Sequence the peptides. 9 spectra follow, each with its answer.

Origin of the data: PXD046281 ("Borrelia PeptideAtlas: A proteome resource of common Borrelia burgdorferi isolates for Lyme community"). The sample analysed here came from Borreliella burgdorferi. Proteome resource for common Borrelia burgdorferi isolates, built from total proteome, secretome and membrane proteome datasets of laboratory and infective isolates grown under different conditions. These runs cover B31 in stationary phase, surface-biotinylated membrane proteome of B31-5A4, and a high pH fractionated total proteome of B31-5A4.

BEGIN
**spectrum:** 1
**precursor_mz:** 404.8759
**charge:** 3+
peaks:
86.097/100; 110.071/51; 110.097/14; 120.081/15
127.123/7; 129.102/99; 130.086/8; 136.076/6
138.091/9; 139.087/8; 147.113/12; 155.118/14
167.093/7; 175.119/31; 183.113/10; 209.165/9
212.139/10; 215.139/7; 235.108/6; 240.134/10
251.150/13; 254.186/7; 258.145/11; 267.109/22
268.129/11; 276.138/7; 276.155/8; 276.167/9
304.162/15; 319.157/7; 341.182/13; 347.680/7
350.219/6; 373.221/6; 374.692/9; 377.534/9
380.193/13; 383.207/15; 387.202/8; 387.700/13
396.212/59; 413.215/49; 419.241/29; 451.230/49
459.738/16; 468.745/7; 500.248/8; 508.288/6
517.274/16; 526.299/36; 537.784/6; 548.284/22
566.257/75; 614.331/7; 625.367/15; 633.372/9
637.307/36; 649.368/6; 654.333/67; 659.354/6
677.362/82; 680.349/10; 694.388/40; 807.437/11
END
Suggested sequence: M[Oxidation]KEIKDFER with an M+1 precursor
Match confidence: 0.99
Other possibilities: none
Neutral mass: 1211.606 Da (M+1 peak)
Identified fragments: 86.097 imm L/I | 566.257 y4 | 451.230 y3 | 175.119 y1 | 459.738 y7-H2O^2 | 304.162 y2 | 383.207 precursor-CH4SO^3 | 120.081 imm F | 341.182 b3-CH4SO | 807.437 y6 | 212.139 b2-CH4SO | 276.138 b2 | 347.680 y5^2 | 468.745 y7^2

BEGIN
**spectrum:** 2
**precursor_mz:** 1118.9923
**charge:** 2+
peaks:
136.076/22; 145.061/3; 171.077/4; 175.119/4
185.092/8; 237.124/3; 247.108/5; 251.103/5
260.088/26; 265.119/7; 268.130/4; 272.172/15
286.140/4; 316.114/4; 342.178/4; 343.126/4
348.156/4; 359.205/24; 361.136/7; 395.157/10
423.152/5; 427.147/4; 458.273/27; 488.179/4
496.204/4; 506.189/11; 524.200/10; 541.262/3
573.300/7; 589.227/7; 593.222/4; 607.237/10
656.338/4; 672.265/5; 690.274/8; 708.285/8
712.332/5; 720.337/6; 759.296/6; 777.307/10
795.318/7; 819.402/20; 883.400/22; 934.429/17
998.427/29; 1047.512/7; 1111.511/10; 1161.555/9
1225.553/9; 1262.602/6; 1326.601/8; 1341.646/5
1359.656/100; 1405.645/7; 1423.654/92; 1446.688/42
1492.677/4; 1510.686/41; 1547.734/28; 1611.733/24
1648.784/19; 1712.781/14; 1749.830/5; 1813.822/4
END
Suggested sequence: SGDYTTTSPTNIDYM[Oxidation]DVSPR with an M+1 precursor
Match confidence: 0.99
Other possibilities: none
Neutral mass: 2235.970 Da (M+1 peak)
Identified fragments: 1359.656 y12-CH4SO | 1423.654 y12 | 1446.688 y13-CH4SO | 1510.686 y13 | 998.427 y8 | 1547.734 y14-CH4SO | 458.273 y4 | 260.088 b3 | 1611.733 y14 | 359.205 y3 | 883.400 y7 | 136.076 imm Y | 819.402 y7-CH4SO | 1648.784 y15-CH4SO | 934.429 y8-CH4SO | 272.172 y2 | 1712.781 y15 | 506.189 b5-H2O | 395.157 a4 | 607.237 b6-H2O | 1111.511 y9 | 524.200 b5 | 1161.555 y10-CH4SO | 1225.553 y10 | 1326.601 y11 | 708.285 b7-H2O | 185.092 internal SP | 573.300 y5 | 1405.645 y12-H2O | 265.119 internal YT | 795.318 b8-H2O | 1047.512 y9-CH4SO | 720.337 y6 | 1262.602 y11-CH4SO | 423.152 b4 | 712.332 y12^2 | 1749.830 y16-CH4SO | 247.108 internal YT-H2O | 286.140 internal TSP | 656.338 y6-CH4SO | 175.119 y1 | 268.130 internal TSP-H2O | 1813.822 y16 | 496.204 a5 | 1492.677 y13-H2O | 342.178 y3-NH3 | 541.262 internal PTNID | 145.061 b2 | 237.124 internal YT-CO

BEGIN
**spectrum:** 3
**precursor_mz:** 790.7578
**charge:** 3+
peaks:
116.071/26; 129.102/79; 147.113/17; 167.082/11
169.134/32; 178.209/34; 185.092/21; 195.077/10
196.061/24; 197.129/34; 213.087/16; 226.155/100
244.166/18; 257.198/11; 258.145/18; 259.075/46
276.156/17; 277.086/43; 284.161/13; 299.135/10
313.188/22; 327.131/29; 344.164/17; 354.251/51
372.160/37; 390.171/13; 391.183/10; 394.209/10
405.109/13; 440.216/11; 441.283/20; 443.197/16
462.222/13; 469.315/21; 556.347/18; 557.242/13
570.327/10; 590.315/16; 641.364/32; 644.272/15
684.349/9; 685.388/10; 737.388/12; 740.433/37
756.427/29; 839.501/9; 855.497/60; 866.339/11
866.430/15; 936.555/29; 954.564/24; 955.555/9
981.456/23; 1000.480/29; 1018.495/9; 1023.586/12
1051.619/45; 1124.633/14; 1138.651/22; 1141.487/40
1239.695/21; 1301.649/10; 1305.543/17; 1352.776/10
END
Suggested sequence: EM[Oxidation]LANSVKELTSPVVAESPKKP
Match confidence: 0.99
Other possibilities: none
From protein: Outer surface protein C (ospC, Q44977)
Neutral mass: 2369.252 Da
Identified fragments: 226.155 y2-H2O | 855.497 y8 | 354.251 y3-H2O | 259.075 b2-H2O | 1051.619 y10 | 277.086 b2 | 372.160 b3-H2O | 756.427 y7 | 936.555 y9-H2O | 1000.480 b9-H2O | 116.071 y1 | 954.564 y9 | 313.188 internal SPK | 1138.651 y11 | 1239.695 y12 | 469.315 y4 | 441.283 internal SPKK | 244.166 y2 | 556.347 y5 | 443.197 b4-H2O | 213.087 b2-CH4SO | 644.272 b6-H2O | 390.171 b3 | 284.161 internal SPV | 557.242 b5-H2O | 1301.649 b12-H2O | 1352.776 y13 | 685.388 y6 | 955.555 y9+i | 1018.495 b9

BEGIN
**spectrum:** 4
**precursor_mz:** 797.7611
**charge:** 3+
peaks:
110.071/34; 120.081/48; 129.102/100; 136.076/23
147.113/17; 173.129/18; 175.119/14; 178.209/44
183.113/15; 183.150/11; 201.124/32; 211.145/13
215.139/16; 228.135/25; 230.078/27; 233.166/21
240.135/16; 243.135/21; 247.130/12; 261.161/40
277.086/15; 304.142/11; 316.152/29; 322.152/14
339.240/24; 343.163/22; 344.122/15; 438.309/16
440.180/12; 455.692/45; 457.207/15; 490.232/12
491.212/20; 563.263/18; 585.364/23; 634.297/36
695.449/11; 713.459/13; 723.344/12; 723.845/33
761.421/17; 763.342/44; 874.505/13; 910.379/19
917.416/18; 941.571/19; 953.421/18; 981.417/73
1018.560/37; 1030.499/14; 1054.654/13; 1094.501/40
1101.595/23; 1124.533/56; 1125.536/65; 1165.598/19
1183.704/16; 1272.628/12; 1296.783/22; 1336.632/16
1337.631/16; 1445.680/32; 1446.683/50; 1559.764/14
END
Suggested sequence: RYGDAAEM[Oxidation]AILELVEKPLKVE with an M+1 precursor
Match confidence: 0.99
Other possibilities: none
Neutral mass: 2390.261 Da (M+1 peak)
Identified fragments: 981.417 b9 | 455.692 b8^2 | 763.342 b7 | 1094.501 b10 | 634.297 b6 | 339.240 internal KPL | 585.364 y5 | 136.076 imm Y | 1296.783 y11 | 491.212 b9^2 | 910.379 b8 | 941.571 y8 | 917.416 b9-CH4SO | 563.263 b5 | 953.421 a9 | 1183.704 y10 | 1337.631 b12+i | 1336.632 b12 | 438.309 internal PLKV | 1030.499 b10-CH4SO | 713.459 y6 | 1054.654 y9 | 247.130 y2 | 1272.628 b12-CH4SO | 695.449 y6-H2O

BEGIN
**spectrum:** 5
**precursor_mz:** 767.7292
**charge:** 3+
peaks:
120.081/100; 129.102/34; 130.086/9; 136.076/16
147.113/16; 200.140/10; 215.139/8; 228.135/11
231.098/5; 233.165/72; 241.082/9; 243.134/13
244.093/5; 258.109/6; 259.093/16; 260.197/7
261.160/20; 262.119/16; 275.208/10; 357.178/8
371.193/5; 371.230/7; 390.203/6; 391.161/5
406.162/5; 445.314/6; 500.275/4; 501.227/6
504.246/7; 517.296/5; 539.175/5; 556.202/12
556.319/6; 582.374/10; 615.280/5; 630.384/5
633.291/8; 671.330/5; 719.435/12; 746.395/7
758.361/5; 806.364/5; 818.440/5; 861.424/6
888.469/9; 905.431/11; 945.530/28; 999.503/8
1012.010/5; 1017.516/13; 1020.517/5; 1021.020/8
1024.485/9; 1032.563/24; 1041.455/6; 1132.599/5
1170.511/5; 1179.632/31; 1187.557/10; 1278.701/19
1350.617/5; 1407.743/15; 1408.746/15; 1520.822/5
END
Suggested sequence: FLEEFNLEVFSPEHHAVKK with an M+1 precursor
Match confidence: 0.90
Other possibilities: none
Neutral mass: 2300.166 Da (M+1 peak)
Identified fragments: 120.081 imm F | 233.165 a2 | 129.102 y1-H2O | 1179.632 y10 | 945.530 y8 | 1032.563 y9 | 261.160 b2 | 1278.701 y11 | 259.093 internal EE | 147.113 y1 | 262.119 internal FN | 1408.746 y12+i | 1407.743 y12 | 243.134 internal LE | 719.435 y6 | 228.135 internal NL | 582.374 y5 | 200.140 internal NL-CO | 275.208 y2 | 241.082 internal EE-H2O | 130.086 y1-NH3 | 215.139 internal LE-CO | 357.178 internal NLE | 1021.020 y17^2+i | 504.246 internal EFNL | 501.227 internal PEHH | 445.314 y4 | 390.203 b3 | 1020.517 y17^2 | 671.330 internal PEHHAV | 231.098 internal EE-CO | 1520.822 y13 | 406.162 internal EEF | 1012.010 y17-NH3^2 | 391.161 internal EFN

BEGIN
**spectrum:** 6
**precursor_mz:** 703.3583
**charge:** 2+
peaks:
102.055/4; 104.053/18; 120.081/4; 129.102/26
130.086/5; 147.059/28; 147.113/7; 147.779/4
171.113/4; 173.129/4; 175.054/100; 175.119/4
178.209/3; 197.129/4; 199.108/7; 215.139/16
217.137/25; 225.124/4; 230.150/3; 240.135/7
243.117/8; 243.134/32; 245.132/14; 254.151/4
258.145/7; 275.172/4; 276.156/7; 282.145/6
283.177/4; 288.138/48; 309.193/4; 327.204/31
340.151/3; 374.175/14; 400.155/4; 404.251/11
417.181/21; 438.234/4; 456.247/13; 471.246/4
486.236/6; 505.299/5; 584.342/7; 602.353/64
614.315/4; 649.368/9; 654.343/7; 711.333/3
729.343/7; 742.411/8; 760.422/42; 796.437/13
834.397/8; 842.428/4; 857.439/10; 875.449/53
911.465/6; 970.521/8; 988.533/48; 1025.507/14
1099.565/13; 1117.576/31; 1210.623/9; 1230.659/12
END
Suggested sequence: [Acetyl]-MLELDGTPTKEK with an M+2 precursor
Match confidence: 0.99
Other possibilities: none
Neutral mass: 1404.702 Da (M+2 peak)
Identified fragments: 602.353 y5 | 875.449 y8 | 988.533 y9 | 760.422 y7 | 327.204 internal PTK | 1117.576 y10 | 129.102 y1-H2O | 104.053 imm M | 456.247 internal PTKE | 1099.565 y10-H2O | 1230.659 y11 | 404.251 y3 | 857.439 y8-H2O | 742.411 y7-H2O | 970.521 y9-H2O | 584.342 y5-H2O | 147.113 y1 | 276.156 y2 | 258.145 y2-H2O | 130.086 y1-NH3 | 505.299 y4 | 102.055 imm E | 309.193 internal PTK-H2O | 471.246 internal LELD

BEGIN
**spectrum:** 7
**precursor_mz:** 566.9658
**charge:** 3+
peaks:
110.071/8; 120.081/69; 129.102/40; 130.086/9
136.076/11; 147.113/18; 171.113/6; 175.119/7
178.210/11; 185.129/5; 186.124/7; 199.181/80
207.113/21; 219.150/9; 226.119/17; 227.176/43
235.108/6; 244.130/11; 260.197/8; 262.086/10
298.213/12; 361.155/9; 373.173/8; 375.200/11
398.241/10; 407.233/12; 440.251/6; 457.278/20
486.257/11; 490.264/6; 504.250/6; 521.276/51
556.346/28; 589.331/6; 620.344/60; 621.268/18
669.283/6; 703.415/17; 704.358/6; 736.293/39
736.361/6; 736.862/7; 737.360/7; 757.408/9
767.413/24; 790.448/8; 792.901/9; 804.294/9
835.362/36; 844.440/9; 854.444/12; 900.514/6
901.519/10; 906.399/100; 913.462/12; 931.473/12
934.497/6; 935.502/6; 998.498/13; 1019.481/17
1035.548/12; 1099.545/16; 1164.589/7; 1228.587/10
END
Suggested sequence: ILDKETGSSFVNM[Oxidation]IK with an M+1 precursor
Match confidence: 0.99
Other possibilities: none
Neutral mass: 1697.876 Da (M+1 peak)
Identified fragments: 199.181 a2 | 120.081 imm F | 620.344 y5 | 521.276 y4 | 227.176 b2 | 129.102 y1-H2O | 556.346 y5-CH4SO | 767.413 y6 | 207.113 internal SF-CO | 457.278 y4-CH4SO | 147.113 y1 | 703.415 y6-CH4SO | 1099.545 y10 | 998.498 y9 | 854.444 y7 | 931.473 b9 | 1035.548 y10-CH4SO | 407.233 y3 | 913.462 b9-H2O | 244.130 internal DK | 486.257 internal LDKE | 262.086 internal NM[Oxidation] | 1228.587 y11 | 130.086 y1-NH3 | 792.901 y14^2 | 361.155 internal VNM[Oxidation] | 844.440 b8 | 757.408 b7 | 373.173 internal DKE | 790.448 y7-CH4SO | 260.197 y2 | 1164.589 y11-CH4SO | 737.360 y13^2+2i | 736.862 y13^2+i | 736.361 y13^2 | 935.502 y9-CH4SO+i | 934.497 y9-CH4SO | 704.358 y13-CH4SO^2 | 235.108 internal SF | 504.250 y4-NH3

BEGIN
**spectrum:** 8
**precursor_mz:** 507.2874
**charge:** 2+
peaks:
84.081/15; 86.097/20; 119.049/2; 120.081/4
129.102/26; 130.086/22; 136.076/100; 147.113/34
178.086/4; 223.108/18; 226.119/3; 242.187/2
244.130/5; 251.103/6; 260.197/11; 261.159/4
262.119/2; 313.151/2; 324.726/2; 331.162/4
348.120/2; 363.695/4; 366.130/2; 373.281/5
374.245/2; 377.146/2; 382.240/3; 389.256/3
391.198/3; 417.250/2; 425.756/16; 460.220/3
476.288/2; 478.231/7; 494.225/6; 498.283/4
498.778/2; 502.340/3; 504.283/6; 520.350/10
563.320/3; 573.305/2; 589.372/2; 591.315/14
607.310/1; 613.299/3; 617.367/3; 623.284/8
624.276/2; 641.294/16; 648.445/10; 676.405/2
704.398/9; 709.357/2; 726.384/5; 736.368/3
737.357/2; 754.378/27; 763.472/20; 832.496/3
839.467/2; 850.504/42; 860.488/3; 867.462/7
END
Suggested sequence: YSN[Deamidated]KFIIK
Match confidence: 0.99
Other possibilities: none
Neutral mass: 1012.560 Da
Identified fragments: 136.076 imm Y | 850.504 y7 | 147.113 y1 | 754.378 b6 | 129.102 y1-H2O | 130.086 y1-NH3 | 86.097 imm L/I | 763.472 y6 | 223.108 a2 | 641.294 b5 | 425.756 y7^2 | 84.081 imm K-NH3 | 260.197 y2 | 648.445 y5 | 520.350 y4 | 623.284 b5-H2O | 478.231 internal SN[Deamidated]KF | 867.462 b7 | 251.103 b2 | 504.283 internal N[Deamidated]KFI | 494.225 b4 | 373.281 y3 | 244.130 internal N[Deamidated]K | 726.384 a6 | 498.283 precursor-H2O^2 | 261.159 internal FI | 120.081 imm F | 331.162 internal SN[Deamidated]K | 736.368 b6-H2O | 832.496 y7-H2O | 502.340 y4-H2O | 382.240 y6^2 | 613.299 a5 | 391.198 internal N[Deamidated]KF | 389.256 internal KFI | 498.778 precursor-NH3^2 | 737.357 b6-NH3 | 366.130 b3 | 839.467 a7 | 624.276 b5-H2O+i | 242.187 y2-H2O | 313.151 internal SN[Deamidated]K-H2O | 324.726 y5^2 | 348.120 b3-H2O | 374.245 internal FII

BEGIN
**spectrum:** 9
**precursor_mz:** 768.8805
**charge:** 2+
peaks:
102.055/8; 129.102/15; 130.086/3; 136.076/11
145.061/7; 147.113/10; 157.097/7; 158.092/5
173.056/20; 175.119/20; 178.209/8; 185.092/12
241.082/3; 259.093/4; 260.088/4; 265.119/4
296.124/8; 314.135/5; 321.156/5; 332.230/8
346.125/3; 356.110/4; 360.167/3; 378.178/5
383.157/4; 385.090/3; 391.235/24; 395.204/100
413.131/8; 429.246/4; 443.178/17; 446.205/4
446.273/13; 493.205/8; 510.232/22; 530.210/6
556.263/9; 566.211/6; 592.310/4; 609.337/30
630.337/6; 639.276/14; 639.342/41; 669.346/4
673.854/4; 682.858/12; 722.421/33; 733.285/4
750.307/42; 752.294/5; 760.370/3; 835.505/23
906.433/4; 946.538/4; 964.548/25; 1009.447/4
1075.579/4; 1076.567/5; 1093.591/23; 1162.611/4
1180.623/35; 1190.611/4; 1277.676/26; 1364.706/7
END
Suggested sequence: [Acetyl]-ESPSEEIIYNGKK with an M+1 precursor
Match confidence: 0.90
Other possibilities: none
Neutral mass: 1535.746 Da (M+1 peak)
Identified fragments: 639.342 y11^2 | 1180.623 y10 | 722.421 y6 | 609.337 y5 | 1277.676 y11 | 964.548 y8 | 835.505 y7 | 1093.591 y9 | 443.178 b4 | 129.102 y1-H2O | 446.273 y4 | 185.092 internal SP | 682.858 y12^2 | 136.076 imm Y | 147.113 y1 | 556.263 internal PSEEI | 332.230 y3 | 296.124 internal PSE-H2O | 102.055 imm E | 157.097 internal SP-CO | 1364.706 y12 | 630.337 y11-H2O^2 | 314.135 internal PSE | 1076.567 y9-NH3 | 673.854 y12-H2O^2 | 259.093 b2 | 946.538 y8-H2O | 669.346 internal PSEEII | 1162.611 y10-H2O | 1075.579 y9-H2O | 592.310 y5-NH3 | 429.246 y4-NH3 | 346.125 internal SEE | 130.086 y1-NH3 | 241.082 b2-H2O